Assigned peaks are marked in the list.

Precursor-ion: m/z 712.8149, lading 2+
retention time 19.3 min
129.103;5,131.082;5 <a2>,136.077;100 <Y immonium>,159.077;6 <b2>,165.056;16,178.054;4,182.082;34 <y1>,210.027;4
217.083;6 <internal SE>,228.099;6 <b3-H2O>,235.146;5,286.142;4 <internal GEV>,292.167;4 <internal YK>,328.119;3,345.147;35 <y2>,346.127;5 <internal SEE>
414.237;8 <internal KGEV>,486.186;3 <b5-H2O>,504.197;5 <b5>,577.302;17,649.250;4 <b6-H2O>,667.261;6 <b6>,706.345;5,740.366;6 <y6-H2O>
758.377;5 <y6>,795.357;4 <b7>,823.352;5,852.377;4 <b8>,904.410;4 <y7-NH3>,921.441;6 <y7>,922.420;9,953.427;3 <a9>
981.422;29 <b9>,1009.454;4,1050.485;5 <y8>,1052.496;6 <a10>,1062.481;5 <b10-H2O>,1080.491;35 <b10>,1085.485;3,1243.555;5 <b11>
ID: ASSEEYKGEVYY
Confidence: 99%
Also possible: nothing close
Error: +0.6 ppm
Matched intensity: 81%
Bonds covered: 9 of 11
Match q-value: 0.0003
Protein: Exported protein (KsCSTR_31820, A0A6G7GSY7)
Species: Kuenenia stuttgartiensis
Stretches of unproven order: A1-S2, S3-E4

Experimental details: Derived from Candidatus Kuenenia stuttgartensis. The digest was prepared with trypsin. The measurements used Orbitrap Fusion as the mass spectrometer and HCD for fragmentation.